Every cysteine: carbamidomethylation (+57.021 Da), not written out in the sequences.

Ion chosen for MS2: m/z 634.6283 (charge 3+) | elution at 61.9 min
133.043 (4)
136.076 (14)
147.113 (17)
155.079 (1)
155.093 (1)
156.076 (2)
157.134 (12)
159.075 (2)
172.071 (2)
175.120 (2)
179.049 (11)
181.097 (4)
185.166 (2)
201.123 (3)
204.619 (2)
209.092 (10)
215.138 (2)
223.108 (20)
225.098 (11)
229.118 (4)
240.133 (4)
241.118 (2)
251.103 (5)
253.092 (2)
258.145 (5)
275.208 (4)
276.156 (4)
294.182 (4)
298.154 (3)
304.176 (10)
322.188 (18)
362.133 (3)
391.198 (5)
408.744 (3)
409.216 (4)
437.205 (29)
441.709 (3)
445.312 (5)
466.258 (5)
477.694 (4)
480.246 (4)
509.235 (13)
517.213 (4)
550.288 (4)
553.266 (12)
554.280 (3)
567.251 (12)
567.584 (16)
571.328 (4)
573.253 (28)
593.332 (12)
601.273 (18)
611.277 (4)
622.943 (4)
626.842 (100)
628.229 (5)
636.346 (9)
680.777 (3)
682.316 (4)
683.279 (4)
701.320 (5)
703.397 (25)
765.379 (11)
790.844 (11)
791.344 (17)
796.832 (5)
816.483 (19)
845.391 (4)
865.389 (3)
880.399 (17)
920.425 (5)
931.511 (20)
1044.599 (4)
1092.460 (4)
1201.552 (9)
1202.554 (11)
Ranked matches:
1. ALHSYEPSHDGDLGFEK, confident
Modifications: none
Precursor error: +2.1 ppm
Share of listed intensity explained: 36%
Bonds covered: 11 of 16
Source protein: Tyrosine-protein kinase Lck (LCK, P06239)
Neutral mass: 1900.863 Da
Matched peaks: 573.253 [y15 3+], 601.273 [y11 2+], 322.188 [b3], 147.113 [y1], 791.344 [y14 2+ iso1], 880.399 [y8], 136.076 [immonium Y], 509.235 [y9 2+], 593.332 [y5], 157.134 [a2], 790.844 [y14 2+], 765.379 [y7], 1202.554 [y11 iso1], 304.176 [b3-H2O], 1201.552 [y11], 258.145 [y2-H2O], 701.320 [b6], 409.216 [b4], 480.246 [y4], 276.156 [y2], 554.280 [b5-H2O]

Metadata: The origin of the sample is Homo sapiens. Sample details: material: peripheral blood mononuclear cell nuclear extract; treatment: none (nuclear proteome); extract: nuclear extract, FASP digest; method: label-free, SAX fractionation; fraction: SAX pH 5. These are HCD spectra.